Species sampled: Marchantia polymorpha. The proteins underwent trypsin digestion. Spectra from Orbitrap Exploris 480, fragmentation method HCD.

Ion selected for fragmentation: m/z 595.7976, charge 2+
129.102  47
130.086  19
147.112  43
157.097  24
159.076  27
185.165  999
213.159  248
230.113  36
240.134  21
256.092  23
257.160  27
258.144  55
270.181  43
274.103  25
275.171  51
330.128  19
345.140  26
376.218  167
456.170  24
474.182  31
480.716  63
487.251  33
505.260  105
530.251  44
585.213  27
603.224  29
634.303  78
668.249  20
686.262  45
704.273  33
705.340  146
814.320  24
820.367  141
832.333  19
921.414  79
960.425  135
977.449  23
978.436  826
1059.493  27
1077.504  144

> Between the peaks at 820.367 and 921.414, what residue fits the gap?
The spacing comes out at 101.047. That corresponds to threonine (T), residue mass 101.048.

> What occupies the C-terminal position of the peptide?
Lysine, K.

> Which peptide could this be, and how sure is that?
* IVGTN[Deamidated]AEETQK, confident, 99%

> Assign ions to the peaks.
| m/z | ion |
|---|---|
| 129.10 | y1-H2O |
| 130.09 | y1-NH3 |
| 147.11 | y1 |
| 157.10 | int VG |
| 159.08 | int GT |
| 185.17 | a2 |
| 213.16 | b2 |
| 230.11 | int TQ |
| 256.09 | int GTN[Deamidated]-H2O |
| 257.16 | y2-H2O |
| 258.14 | y2-NH3 |
| 270.18 | b3 |
| 274.10 | int GTN[Deamidated] |
| 275.17 | y2 |
| 330.13 | int AEE |
| 345.14 | int GTN[Deamidated]A |
| 376.22 | y3 |
| 480.72 | y9-H2O++ |
| 487.25 | y4-H2O |
| 505.26 | y4 |
| 530.25 | y10-H2O++ |
| 634.30 | y5 |
| 705.34 | y6 |
| 820.37 | y7 |
| 921.41 | y8 |
| 960.43 | y9-H2O |
| 978.44 | y9 |
| 1059.49 | y10-H2O |
| 1077.50 | y10 |

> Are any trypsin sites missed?
There are none.

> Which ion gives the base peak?
The ion a2 accounts for m/z 185.165: the first 2 residues (IV), charge 1+, minus CO.

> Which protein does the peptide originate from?
Eukaryotic translation initiation factor 5B (AXG93_4242s1090, A0A176VVP8), residues 1476 to 1486; the same sequence is also encoded elsewhere (other genes: 1).

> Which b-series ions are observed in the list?
b2 and b3.